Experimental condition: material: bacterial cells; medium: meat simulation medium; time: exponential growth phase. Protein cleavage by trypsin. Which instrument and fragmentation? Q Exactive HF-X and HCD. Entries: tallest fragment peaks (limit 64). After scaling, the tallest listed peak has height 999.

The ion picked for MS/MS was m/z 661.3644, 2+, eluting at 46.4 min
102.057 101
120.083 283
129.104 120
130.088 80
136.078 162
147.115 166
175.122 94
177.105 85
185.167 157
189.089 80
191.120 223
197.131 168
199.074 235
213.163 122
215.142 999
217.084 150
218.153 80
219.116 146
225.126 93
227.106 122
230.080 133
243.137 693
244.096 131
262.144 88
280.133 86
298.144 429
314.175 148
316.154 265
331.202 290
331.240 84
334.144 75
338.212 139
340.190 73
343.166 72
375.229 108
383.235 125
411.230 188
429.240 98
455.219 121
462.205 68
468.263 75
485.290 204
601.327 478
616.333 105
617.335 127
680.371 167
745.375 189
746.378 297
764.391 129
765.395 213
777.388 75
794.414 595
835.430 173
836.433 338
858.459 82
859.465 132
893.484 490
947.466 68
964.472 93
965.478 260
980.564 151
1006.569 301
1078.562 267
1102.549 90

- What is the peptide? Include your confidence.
  ESVLVNGYELAK, 0.99

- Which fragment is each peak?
  794.414 y7, 893.484 y8, 298.144 b3-18, 1006.569 y9, 316.154 b3, 199.074 b2-18, 411.230 b4-18, 680.371 y6, 147.115 y1, 136.078 Imm-Y, 217.084 b2, 314.175 internal ELA, 129.104 y1-18, 102.057 a1, 429.240 b4, 331.240 y3, 218.153 y2, 130.088 y1-17, 189.089 a2, 777.388 y7-17
Looks chimeric with: EILEAYPEIDK [z=2] - 243.137 b2, 262.144 y2, 375.229 y3, 601.327 y5, 764.391 y6, 835.430 y7, 964.472 y8